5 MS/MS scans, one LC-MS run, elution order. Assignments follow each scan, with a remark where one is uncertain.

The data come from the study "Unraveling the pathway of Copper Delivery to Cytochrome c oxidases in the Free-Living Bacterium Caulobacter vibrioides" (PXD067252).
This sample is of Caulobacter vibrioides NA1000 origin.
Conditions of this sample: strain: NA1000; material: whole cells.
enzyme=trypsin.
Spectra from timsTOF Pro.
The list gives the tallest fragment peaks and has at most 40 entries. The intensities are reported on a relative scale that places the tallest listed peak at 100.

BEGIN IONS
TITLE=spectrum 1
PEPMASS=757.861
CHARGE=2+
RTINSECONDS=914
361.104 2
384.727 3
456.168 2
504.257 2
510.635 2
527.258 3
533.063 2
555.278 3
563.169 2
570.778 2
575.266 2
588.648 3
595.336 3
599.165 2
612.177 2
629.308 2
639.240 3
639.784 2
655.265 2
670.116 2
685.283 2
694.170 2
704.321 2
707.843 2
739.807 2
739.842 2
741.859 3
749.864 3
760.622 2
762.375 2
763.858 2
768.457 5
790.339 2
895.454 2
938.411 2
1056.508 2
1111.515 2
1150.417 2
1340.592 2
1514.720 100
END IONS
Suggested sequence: TSAAGDEDVGSPPRR
Match probability: 0.60
Other candidates: something unlisted, 0.40
Peak annotations:
| m/z | ion |
|---|---|
| 768.457 | y(7) |
| 384.727 | y(7)^2+ |
| 1340.592 | b(14) |
| 595.336 | y(5)-NH3 |
| 555.278 | y(10)-H2O^2+ |
| 1514.720 | precursor |

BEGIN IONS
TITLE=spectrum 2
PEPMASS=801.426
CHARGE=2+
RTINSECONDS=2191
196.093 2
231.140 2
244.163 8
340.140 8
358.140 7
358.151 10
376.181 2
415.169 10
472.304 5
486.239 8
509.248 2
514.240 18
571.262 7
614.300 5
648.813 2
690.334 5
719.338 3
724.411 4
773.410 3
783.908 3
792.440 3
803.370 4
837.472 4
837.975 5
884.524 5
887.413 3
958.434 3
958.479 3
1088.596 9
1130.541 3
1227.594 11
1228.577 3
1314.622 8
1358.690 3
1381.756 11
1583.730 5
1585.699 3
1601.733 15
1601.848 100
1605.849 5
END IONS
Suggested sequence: GYHGVGFGGISVGGIPK
Match probability: 0.90
Molecular formula: C74H112N20O20
Share of listed intensity explained: 64%
Protein: Omega-aminotransferase (aptA, Q9A3Q9)
Peak annotations:
| m/z | ion |
|---|---|
| 244.163 | y(2) |
| 884.524 | y(10) |
| 1088.596 | y(12) |
| 1381.756 | y(15) |
| 358.151 | b(3) |
| 415.169 | b(4) |
| 514.240 | b(5) |
| 571.262 | b(6) |
| 1358.690 | b(15) |
| 340.140 | b(3)-H2O |
| 1227.594 | b(14)-H2O |
| 614.300 | b(14)-H2O^2+ |
| 1601.848 | precursor |

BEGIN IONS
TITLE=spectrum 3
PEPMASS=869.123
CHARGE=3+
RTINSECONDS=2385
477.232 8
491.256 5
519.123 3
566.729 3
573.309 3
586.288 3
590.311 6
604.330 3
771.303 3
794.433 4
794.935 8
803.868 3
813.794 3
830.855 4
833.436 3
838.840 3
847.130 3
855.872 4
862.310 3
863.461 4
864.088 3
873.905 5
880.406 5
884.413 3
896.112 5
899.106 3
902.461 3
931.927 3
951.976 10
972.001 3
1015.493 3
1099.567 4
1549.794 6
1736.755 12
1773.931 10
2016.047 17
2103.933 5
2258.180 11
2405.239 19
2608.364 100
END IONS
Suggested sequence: VTFEILEADKRPVSAVADNFEVR
Match probability: 0.90
Molecular formula: C116H185N31O37
Share of listed intensity explained: 29%
Protein: NAD kinase (nadK, P58056)
Peak annotations:
| m/z | ion |
|---|---|
| 794.433 | y(14)^2+ |
| 1773.931 | y(16) |
| 951.976 | y(17)^2+ |
| 2016.047 | y(18) |
| 2258.180 | y(20) |
| 2405.239 | y(21) |
| 477.232 | b(4) |
| 590.311 | b(5) |
| 863.461 | precursor-NH3^3+ |

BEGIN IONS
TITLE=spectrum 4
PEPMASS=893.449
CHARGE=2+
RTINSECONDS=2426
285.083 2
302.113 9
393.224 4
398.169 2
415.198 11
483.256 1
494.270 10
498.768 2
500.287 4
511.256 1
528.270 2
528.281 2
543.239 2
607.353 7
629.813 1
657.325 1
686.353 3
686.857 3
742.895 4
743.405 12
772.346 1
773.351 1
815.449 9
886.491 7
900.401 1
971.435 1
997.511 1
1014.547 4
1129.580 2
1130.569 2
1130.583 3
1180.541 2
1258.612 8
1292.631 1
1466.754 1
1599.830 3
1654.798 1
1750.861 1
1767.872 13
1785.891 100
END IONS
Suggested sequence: WDLIEDQAAHLTAFR
Match probability: 0.99
Molecular formula: C81H120N22O24
Share of listed intensity explained: 83%
Protein: GTPase Der (der, A0A0H3CA55)
Peak annotations:
| m/z | ion |
|---|---|
| 393.224 | y(3) |
| 494.270 | y(4) |
| 607.353 | y(5) |
| 815.449 | y(7) |
| 886.491 | y(8) |
| 1014.547 | y(9) |
| 1129.580 | y(10) |
| 1258.612 | y(11) |
| 629.813 | y(11)^2+ |
| 686.353 | y(12)^2+ |
| 742.895 | y(13)^2+ |
| 1599.830 | y(14) |
| 302.113 | b(2) |
| 415.198 | b(3) |
| 528.281 | b(4) |
| 657.325 | b(5) |
| 772.346 | b(6) |
| 900.401 | b(7) |
| 971.435 | b(8) |
| 1292.631 | b(11) |
| 997.511 | y(9)-NH3 |
| 498.768 | y(9)-H2O^2+ |
| 1466.754 | y(13)-H2O |
| 500.287 | a(4) |
| 1785.891 | precursor |
| 686.857 | y(12)^2+ isotope |
| 1130.583 | y(10) isotope |

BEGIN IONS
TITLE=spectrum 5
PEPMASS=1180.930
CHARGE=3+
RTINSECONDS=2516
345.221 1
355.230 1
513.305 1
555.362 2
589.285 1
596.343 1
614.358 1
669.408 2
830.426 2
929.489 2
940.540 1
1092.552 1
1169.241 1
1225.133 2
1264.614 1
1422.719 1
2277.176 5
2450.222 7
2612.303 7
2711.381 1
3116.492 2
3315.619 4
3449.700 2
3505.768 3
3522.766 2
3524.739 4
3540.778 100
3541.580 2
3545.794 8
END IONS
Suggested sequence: ILQASTSEVYGDPTIHPQVESYWGNVNPIGLR
Match probability: 0.90
Molecular formula: C159H242N42O50
Share of listed intensity explained: 78%
Protein: dTDP-glucose 4,6-dehydratase (CCNA_01204, A0A0H3C7D3)
Peak annotations:
| m/z | ion |
|---|---|
| 345.221 | y(3) |
| 555.362 | y(5) |
| 669.408 | y(6) |
| 2277.176 | y(20) |
| 1225.133 | y(22)^2+ |
| 2612.303 | y(23) |
| 2711.381 | y(24) |
| 355.230 | b(3) |
| 513.305 | b(5) |
| 614.358 | b(6) |
| 830.426 | b(8) |
| 929.489 | b(9) |
| 1092.552 | b(10) |
| 1264.614 | b(12) |
| 596.343 | b(6)-H2O |
| 3540.778 | precursor |